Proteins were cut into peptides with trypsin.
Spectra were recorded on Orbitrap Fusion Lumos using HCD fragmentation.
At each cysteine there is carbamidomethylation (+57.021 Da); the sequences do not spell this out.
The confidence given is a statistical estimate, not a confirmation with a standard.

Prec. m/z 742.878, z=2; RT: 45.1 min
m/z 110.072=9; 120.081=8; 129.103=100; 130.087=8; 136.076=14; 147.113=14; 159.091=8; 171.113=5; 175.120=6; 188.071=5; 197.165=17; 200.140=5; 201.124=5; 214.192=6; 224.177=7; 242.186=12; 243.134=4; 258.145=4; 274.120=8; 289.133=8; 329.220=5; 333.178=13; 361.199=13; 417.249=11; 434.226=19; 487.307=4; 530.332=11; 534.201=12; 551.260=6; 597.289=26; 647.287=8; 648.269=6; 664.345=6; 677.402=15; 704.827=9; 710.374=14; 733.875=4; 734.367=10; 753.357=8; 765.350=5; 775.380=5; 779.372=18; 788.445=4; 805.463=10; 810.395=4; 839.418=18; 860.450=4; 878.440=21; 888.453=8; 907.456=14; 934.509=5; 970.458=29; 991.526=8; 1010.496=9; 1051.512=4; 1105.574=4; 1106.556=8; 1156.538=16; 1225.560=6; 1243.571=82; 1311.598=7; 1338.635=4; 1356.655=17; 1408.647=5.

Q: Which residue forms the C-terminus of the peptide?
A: Lysine, symbol K.

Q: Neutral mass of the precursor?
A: 1483.741 Da, found by subtracting 1.00728 from the m/z and multiplying the difference by 2.

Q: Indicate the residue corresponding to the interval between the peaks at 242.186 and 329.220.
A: The residue matching the gap of 87.034 is serine (S), residue mass 87.032.

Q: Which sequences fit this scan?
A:
1) KISWMEIYTGEK (prob. 99%)

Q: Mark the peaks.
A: y1-H2O = 129.10, y10 = 1243.57, y8 = 970.46, y5 = 597.29, y4 = 434.23, y7 = 839.42, y11 = 1356.66, y9 = 1156.54, y6 = 710.37, y1 = 147.11, immonium Y = 136.08, y3 = 333.18, int. SWME = 534.20, b2 = 242.19, prec-NH3++ = 734.37, y1-NH3 = 130.09, int. SW = 274.12, immonium W = 159.09, b2-H2O = 224.18, a2 = 214.19, y10-H2O = 1225.56, b3 = 329.22, b6 = 775.38, int. IS = 201.12, prec-H2O++ = 733.88, b11 = 1338.64, int. EI = 243.13, y2-H2O = 258.15

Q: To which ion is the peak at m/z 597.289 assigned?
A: The ion at m/z 597.289 is y5, corresponding to the last 5 residues (YTGEK), charge 1+.

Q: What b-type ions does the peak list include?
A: b2, b3, b6 and b11.

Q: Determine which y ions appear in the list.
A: y1, y3, y4, y5, y6, y7, y8, y9, y10 and y11.

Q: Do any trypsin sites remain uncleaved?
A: Yes, 1; the enzyme did not cut after K1.